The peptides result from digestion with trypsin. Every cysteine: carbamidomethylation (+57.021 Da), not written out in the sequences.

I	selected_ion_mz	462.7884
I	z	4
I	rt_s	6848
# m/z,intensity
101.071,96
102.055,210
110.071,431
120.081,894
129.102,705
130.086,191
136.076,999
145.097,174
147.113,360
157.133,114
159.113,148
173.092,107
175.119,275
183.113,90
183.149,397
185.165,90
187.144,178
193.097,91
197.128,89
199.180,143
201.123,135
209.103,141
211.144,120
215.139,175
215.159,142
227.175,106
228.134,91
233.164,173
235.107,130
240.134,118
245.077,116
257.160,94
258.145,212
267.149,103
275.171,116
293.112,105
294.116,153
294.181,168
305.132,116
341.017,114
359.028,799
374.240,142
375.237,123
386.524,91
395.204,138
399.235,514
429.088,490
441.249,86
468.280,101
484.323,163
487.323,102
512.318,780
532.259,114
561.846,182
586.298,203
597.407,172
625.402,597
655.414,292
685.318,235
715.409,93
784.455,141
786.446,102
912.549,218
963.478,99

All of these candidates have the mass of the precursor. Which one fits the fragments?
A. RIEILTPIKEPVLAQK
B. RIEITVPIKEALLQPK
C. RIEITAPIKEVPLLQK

A = RIEILTPIKEPVLAQK. b and y ion matches: 9 for A, 3 for B and 4 for C.

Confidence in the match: firm
Peak identities:
- immonium Q, 101.071
- immonium E, 102.055
- y1-18, 129.102
- y1-17, 130.086
- y1, 147.113
- y2-18, 257.160
- y2-17, 258.145
- y2, 275.171
- b3, 399.235
- PIKE internal, 468.280
- a4, 484.323
- b4, 512.318
- y10^2+, 561.846
- a5, 597.407
- b5, 625.402
- y6, 655.414
- y7, 784.455
- y8, 912.549